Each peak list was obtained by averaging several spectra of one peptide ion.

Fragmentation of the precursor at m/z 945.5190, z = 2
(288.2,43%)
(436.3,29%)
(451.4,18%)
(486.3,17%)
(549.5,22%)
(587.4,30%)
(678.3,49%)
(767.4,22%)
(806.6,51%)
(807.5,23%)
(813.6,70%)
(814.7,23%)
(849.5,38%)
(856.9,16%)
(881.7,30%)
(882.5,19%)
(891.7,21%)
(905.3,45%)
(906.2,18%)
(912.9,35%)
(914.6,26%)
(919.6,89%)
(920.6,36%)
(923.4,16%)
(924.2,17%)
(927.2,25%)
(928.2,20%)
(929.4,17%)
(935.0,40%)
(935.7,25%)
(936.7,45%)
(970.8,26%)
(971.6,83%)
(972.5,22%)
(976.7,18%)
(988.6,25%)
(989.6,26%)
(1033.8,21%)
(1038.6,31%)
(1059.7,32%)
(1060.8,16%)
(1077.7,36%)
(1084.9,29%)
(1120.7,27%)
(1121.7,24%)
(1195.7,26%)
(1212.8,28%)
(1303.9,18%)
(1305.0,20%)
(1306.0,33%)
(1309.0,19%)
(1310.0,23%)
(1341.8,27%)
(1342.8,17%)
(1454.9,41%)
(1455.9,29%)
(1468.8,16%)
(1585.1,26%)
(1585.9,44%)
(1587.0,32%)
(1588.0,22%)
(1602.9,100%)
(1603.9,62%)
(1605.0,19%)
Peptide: [iTRAQ8plex]-MLEQIGTPEALDLR
Confidence in the match: 0.99
Close rivals: nothing close
Modified residues: an iTRAQ 8-plex tag on the N-terminus | Elemental formula: C75[13C]7H140N21[15N]O26S | Monoisotopic mass: 1889.0235 Da | Order not shown by the fragments: P8-E9, A10-D12, L13-R14
Assignments: y2 = 288.2, y5 = 587.4, y7 = 813.6, y8 = 914.6, y9 = 971.6, y9++ = 486.3, y11 = 1212.8, y12 = 1341.8, y13 = 1454.9, b1 = 436.3, b2 = 549.5, b3 = 678.3, b4 = 806.6, b5 = 919.6, b6 = 976.7, b7 = 1077.7, b9 = 1303.9, b12 = 1602.9, y11-NH3 = 1195.7, a5 = 891.7, prec-H2O++ = 936.7, b4 iso1 = 807.5, y7 iso1 = 814.7, b5 iso1 = 920.6, y9 iso1 = 972.5, y12 iso1 = 1342.8, y13 iso1 = 1455.9, b12 iso1 = 1603.9

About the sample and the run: The sample under study is from Arabidopsis thaliana. Dissociation method: CID. Fragment tolerance: 0.5 m/z.